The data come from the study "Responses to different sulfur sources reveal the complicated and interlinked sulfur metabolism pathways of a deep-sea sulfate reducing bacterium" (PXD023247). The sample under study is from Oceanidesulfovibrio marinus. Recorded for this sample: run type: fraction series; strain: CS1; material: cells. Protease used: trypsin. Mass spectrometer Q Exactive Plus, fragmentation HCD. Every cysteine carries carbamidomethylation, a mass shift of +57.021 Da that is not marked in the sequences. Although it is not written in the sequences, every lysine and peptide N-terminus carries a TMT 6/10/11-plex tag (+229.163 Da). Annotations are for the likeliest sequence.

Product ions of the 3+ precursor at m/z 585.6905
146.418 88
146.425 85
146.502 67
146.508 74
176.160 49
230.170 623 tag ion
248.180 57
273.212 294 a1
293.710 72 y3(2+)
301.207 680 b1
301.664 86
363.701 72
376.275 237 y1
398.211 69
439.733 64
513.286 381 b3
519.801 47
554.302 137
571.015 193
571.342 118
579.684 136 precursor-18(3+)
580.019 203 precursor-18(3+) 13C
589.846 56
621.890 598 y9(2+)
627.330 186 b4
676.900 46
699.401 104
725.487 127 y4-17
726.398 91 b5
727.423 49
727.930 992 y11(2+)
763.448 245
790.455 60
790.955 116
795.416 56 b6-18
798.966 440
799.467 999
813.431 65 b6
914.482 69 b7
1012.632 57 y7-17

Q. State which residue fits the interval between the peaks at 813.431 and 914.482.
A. The residue mass of threonine (T) is 101.048, which matches the gap of 101.051.

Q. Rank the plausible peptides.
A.
1. APDNVSTVRPLK: 99%